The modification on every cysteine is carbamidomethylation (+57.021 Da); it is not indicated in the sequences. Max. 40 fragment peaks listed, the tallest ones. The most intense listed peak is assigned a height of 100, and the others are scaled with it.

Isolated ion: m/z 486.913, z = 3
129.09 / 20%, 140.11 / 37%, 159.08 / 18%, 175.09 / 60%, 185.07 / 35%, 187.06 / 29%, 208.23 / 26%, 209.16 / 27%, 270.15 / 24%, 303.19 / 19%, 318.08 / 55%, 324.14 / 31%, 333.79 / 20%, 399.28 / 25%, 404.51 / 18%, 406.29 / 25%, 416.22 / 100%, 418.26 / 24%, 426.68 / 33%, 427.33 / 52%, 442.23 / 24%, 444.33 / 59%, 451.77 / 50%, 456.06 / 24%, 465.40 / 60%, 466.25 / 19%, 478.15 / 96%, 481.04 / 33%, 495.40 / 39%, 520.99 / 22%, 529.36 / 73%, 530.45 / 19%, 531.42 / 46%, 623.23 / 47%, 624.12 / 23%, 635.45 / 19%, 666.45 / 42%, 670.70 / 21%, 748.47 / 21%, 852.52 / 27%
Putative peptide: [Gln->pyro-Glu]-QTGEAHWHILQR, 0.99
PTMs: cyclisation to pyroglutamate on the N-terminus | Elemental formula: C65H95N21O18 | Calculated mass: 1457.7164 Da | Share of listed intensity explained: 41% | Measured neutral mass: 1457.717 Da
Annotation:
  175.09 y1
  303.19 y2
  416.22 y3
  529.36 y4
  666.45 y5
  333.79 y5²⁺
  852.52 y6
  426.68 y6²⁺
  495.40 y7²⁺
  270.15 b3
  185.07 a2
  442.23 a5
  399.28 y3-NH3 or b4
  481.04 p-H2O³⁺
  159.08 immonium W
  530.45 y4+i

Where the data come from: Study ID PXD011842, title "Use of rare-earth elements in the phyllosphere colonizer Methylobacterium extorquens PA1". The material is from Methylorubrum extorquens PA1. Digestion of the proteins employed trypsin. Precursors were fragmented using HCD; instrument: Orbitrap Fusion. The fragment scans are low resolution (about ±0.5 m/z).